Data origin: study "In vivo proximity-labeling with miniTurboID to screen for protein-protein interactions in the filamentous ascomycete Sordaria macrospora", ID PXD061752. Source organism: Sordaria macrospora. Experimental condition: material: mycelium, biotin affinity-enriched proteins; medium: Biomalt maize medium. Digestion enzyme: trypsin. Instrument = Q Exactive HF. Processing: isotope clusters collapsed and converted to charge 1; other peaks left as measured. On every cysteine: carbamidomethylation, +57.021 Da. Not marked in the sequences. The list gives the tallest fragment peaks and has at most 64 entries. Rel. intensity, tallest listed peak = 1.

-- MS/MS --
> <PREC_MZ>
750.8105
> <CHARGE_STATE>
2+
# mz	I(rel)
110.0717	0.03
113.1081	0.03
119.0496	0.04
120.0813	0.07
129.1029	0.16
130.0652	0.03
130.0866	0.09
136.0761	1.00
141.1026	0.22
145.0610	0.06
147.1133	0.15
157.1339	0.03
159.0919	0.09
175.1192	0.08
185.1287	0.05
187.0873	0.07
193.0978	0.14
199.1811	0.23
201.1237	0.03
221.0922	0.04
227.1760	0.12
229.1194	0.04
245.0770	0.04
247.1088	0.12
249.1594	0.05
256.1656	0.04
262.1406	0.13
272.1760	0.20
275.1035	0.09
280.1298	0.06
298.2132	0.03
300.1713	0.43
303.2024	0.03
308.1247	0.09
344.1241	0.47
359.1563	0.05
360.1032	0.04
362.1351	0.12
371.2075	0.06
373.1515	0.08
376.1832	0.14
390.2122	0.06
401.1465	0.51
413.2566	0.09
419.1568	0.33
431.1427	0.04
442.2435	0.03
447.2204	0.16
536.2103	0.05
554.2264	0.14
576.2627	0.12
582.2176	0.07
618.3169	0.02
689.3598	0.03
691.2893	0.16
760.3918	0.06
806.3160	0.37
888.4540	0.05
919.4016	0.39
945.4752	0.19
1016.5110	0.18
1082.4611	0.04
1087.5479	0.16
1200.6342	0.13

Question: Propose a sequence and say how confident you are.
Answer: (pyro)-QYSGYLDDEANDK
Confidence in the match: confident

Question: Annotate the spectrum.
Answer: y1-H2O at 129.1029, y1-NH3 at 130.0866, imm. Y at 136.0761, int(SG) at 145.0610, y1 at 147.1133, int(GY-CO) at 193.0978, int(LD-CO) at 201.1237, int(GY) at 221.0922, int(LD) at 229.1194, int(DE) at 245.0770, a2 at 247.1088, y2 at 262.1406, b2 at 275.1035, int(YSG) at 308.1247, b3-H2O at 344.1241, y3-NH3 at 359.1563, int(DDE) at 360.1032, b3 at 362.1351, y3 at 376.1832, b4-H2O at 401.1465, b4 at 419.1568, int(DDEA) at 431.1427, y4 at 447.2204, a5 at 554.2264, y5 at 576.2627, b5 at 582.2176, y6 at 691.2893, y7 at 806.3160, y8 at 919.4016, y9 at 1082.4611

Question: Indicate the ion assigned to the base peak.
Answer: m/z: 136.0761 | Ion: imm. Y | Description: the immonium ion of tyrosine

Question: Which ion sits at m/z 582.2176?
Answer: The peak at m/z 582.2176 belongs to b5, i.e. the first 5 residues (QYSGY), charge 1+.

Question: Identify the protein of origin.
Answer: Carboxypeptidase (SMACR_01911, A0A8S8ZX07), residues 151 to 163.